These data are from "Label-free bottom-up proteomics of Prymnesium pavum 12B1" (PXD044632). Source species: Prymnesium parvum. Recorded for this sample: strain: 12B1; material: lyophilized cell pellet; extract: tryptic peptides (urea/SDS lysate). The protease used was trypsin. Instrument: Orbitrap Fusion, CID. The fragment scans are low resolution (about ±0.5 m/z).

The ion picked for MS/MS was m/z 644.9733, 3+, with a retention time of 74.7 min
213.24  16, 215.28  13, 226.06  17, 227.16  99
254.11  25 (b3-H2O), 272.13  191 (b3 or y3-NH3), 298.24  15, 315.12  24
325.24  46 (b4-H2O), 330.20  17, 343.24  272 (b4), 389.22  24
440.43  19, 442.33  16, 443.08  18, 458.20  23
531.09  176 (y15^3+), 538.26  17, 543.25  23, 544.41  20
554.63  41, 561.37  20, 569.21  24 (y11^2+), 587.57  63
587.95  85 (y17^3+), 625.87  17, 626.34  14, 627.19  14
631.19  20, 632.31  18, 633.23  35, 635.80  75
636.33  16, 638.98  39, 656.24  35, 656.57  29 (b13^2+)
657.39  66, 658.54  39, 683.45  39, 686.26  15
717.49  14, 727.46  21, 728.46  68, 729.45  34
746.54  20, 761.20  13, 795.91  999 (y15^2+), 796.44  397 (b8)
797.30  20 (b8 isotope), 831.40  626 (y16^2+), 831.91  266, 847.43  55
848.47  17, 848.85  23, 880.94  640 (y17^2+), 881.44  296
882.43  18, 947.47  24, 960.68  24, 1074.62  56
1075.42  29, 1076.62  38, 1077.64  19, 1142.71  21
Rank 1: TAVAPQDLSGSHFGEFGGR (highly likely, 90%)
Modifications: none
Molecular formula: C84H125N25O28
Backbone bonds with an ion: 5 of 18
Taxon: Prymnesium parvum
Order not fixed by the main ion series: T1-A2, P5-L8, S9-F13, G14-R19